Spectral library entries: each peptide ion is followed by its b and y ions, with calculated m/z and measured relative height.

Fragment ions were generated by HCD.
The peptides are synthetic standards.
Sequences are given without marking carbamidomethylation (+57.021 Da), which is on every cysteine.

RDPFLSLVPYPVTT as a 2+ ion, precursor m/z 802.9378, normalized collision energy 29
<pre>
- 120.066: 3 [y1]
- 221.113: 36 [y2]
- 272.135: 7 [b2]
- 320.182: 1 [y3]
- 415.232: 5 [b7++]
- 417.234: 81 [y4]
- 464.766: 13 [b8++]
- 513.293: 8 [b9++]
- 516.257: 1 [b4]
- 580.298: 5 [y5]
- 594.824: 2 [b10++]
- 629.341: 8 [b5]
- 643.351: 9 [b11++]
- 677.350: 36 [y6]
- 716.373: 4 [b6]
- 776.419: 5 [y7]
- 829.457: 18 [b7]
- 928.525: 100 [b8]
- 1025.578: 2 [b9]
- 1188.641: 54 [b10]
- 1384.762: 15 [b12]
</pre>

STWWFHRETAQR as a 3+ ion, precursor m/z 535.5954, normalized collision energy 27
<pre>
- 159.092: 33 [imm(W)]
- 175.119: 3 [y1]
- 189.087: 15 [b2]
- 375.166: 4 [b3]
- 380.707: 9 [y6++]
- 449.236: 17 [y7++]
- 475.262: 3 [y4]
- 501.241: 3 [b7++]
- 522.770: 54 [y8++]
- 561.246: 2 [b4]
- 604.305: 3 [y5]
- 615.810: 100 [y9++]
- 708.850: 96 [y10++]
- 759.373: 5 [y11++]
</pre>

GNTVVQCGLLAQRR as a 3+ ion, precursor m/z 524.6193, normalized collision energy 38
<pre>
- 172.072: 13 [b2]
- 175.119: 13 [y1]
- 273.119: 9 [b3]
- 407.256: 6 [y7++]
- 487.272: 18 [y8++]
- 530.316: 2 [y4]
- 551.301: 33 [y9++]
- 600.835: 100 [y10++]
- 643.400: 1 [y5]
- 650.369: 31 [y11++]
- 700.893: 19 [y12++]
- 813.505: 1 [y7]
- 973.536: 2 [y8]
</pre>

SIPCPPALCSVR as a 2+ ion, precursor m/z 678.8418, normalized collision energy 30
<pre>
- 175.119: 1 [y1]
- 201.123: 4 [b2]
- 401.716: 6 [y7++]
- 450.242: 91 [y8++]
- 521.250: 2 [y4]
- 530.257: 8 [y9++]
- 578.784: 37 [y10++]
- 634.334: 1 [y5]
- 705.371: 2 [y6]
- 802.424: 13 [y7]
- 899.477: 100 [y8]
- 1059.507: 5 [y9]
- 1156.560: 19 [y10]
</pre>

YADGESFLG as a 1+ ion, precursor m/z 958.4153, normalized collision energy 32
<pre>
- 189.123: 24 [y2]
- 235.108: 100 [b2]
- 350.135: 66 [b3]
- 407.156: 29 [b4]
- 536.199: 66 [b5]
- 623.231: 56 [b6]
- 724.315: 17 [y7]
- 770.299: 26 [b7]
</pre>

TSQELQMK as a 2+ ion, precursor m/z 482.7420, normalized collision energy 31
<pre>
- 147.113: 56 [y1]
- 189.087: 50 [b2]
- 260.152: 5 [y4++]
- 278.153: 45 [y2]
- 406.212: 29 [y3]
- 446.188: 6 [b4]
- 519.296: 53 [y4]
- 648.339: 100 [y5]
- 776.397: 71 [y6]
- 863.429: 36 [y7]
</pre>

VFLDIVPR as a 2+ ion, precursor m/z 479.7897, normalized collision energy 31
<pre>
- 175.119: 4 [y1]
- 247.144: 38 [b2]
- 272.172: 12 [y2]
- 360.228: 2 [b3]
- 371.240: 13 [y3]
- 475.255: 3 [b4]
- 484.324: 45 [y4]
- 599.351: 68 [y5]
- 712.435: 100 [y6]
- 859.504: 19 [y7]
</pre>

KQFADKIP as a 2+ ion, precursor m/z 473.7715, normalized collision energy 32
<pre>
- 116.071: 100 [y1]
- 229.155: 7 [y2]
- 257.161: 4 [b2]
- 359.698: 2 [b6++]
- 404.229: 4 [b3]
- 416.240: 16 [b7++]
- 475.266: 4 [b4]
- 590.293: 15 [b5]
- 718.388: 30 [b6]
- 831.472: 25 [b7]
</pre>

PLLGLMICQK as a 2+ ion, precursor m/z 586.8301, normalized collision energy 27
<pre>
- 147.113: 3 [y1]
- 211.144: 83 [b2]
- 275.171: 4 [y2]
- 324.228: 23 [b3]
- 381.250: 12 [b4]
- 435.202: 18 [y3]
- 481.762: 5 [y8++]
- 494.334: 11 [b5]
- 538.304: 2 [y9++]
- 548.286: 15 [y4]
- 625.374: 9 [b6]
- 679.327: 27 [y5]
- 738.458: 5 [b7]
- 792.411: 12 [y6]
- 849.432: 71 [y7]
- 898.489: 2 [b8]
- 962.516: 100 [y8]
- 1026.547: 2 [b9]
- 1075.600: 18 [y9]
</pre>

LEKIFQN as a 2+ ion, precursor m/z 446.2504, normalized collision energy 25
<pre>
- 133.061: 62 [y1]
- 243.134: 52 [b2]
- 261.119: 12 [y2]
- 371.229: 13 [b3]
- 380.224: 13 [b6++]
- 408.188: 15 [y3]
- 484.313: 19 [b4]
- 521.272: 5 [y4]
- 631.381: 20 [b5]
- 649.367: 100 [y5]
- 759.440: 35 [b6]
- 778.409: 77 [y6]
</pre>